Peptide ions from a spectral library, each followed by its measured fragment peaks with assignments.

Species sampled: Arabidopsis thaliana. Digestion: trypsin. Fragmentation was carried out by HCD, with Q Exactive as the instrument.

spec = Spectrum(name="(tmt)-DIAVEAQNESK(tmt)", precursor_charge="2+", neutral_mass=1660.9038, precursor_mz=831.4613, masses=[175.121,192.923,226.705,226.737,230.171,248.183,273.214,345.198,376.280,430.290,458.282,463.309,529.321,592.343,628.391,706.400,729.442,757.426,758.441,822.458,822.942,828.472,834.443,905.492,1034.547,1133.601,1204.648,1282.776,1317.755,1503.826,1504.800,1507.807], heights=[1810,973,4509,3253,10000,2976,1221,7040,3390,2042,4161,3505,7024,1291,4560,1966,1277,5849,1460,2187,1414,2767,1849,3187,3098,2017,3260,1092,1642,2028,3718,2932], annotation=["","","","","whole tag","","","b1","y1","a2","b2","y2","b3","y3","b4","y4","a5","b5","b5 M+1","precursor-H2O++","precursor-NH3++","b6","y5","y6","y7","y8","y9","","y10","","",""])
Reliability: high

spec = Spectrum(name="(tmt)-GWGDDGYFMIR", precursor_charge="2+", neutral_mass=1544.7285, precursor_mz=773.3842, masses=[112.089,120.083,136.078,156.116,158.095,159.094,175.122,188.162,217.141,226.720,230.174,259.201,271.181,287.196,288.206,368.166,376.282,402.226,416.236,445.285,473.273,645.330,760.358,786.410,817.382,841.477,901.438,952.453,980.448,1073.494,1099.518,1127.519,1258.563,1316.584,1317.622,1371.621,1373.608,1387.661,1388.630,1389.631], heights=[771,6650,5207,860,1551,1229,9051,984,1207,2226,7114,1011,2261,3066,1474,1272,944,822,1023,1289,957,2920,4549,10000,4560,819,3906,2407,5898,1485,1343,3465,1519,1033,893,1280,980,1339,3757,4654], annotation=["immonium R-NH3","immonium F","immonium Y","","y1-NH3","immonium W","y1","","","","whole tag","a1","y2-NH3","b1","y2","internal-GYF","","y3-NH3","","a2","","b4","b5","y6","b6","","y7","a7","b7","y9","a8","b8","b9","","","","","","",""])
Reliability: very high